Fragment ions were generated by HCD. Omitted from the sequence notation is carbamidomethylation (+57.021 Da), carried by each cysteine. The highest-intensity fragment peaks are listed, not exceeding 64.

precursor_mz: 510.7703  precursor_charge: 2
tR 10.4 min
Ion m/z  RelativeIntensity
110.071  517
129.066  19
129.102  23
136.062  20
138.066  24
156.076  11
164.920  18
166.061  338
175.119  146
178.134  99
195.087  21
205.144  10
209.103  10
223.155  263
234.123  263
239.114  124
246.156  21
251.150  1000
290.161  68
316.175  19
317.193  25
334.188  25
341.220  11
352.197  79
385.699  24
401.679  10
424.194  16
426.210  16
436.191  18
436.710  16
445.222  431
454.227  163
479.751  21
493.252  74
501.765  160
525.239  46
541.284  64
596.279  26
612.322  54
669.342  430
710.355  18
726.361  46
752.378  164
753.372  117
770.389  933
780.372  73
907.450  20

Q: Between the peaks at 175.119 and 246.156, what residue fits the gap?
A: Measured gap 71.037 versus residue mass 71.037: a match to alanine (A).

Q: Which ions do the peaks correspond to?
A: b2+ (251.150), y8+ (770.389), imm. H (110.071), y9-H2O++ (445.222), y7+ (669.342), a2+ (223.155), y8-H2O+ (752.378), y9++ (454.227), precursor-H2O++ (501.765), y1+ (175.119), int(HT) (239.114), b3+ (352.197), y5+ (541.284), y6+ (612.322), b3-H2O+ (334.188), y3+ (317.193), y8++ (385.699), y2+ (246.156), y9+ (907.450), int(GA) (129.066), int(HA) (209.103)

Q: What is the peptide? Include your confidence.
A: {"LHTGASHAAR": 0.99}

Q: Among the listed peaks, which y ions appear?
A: y1, y2, y3, y5, y6, y7, y8 and y9.

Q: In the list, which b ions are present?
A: b2 and b3.

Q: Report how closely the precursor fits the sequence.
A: Computed m/z 510.7703, giving 0.0 ppm error.

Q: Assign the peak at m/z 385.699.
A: You are looking at y8++ at m/z 385.699, which corresponds to the last 8 residues (TGASHAAR), charge 2+.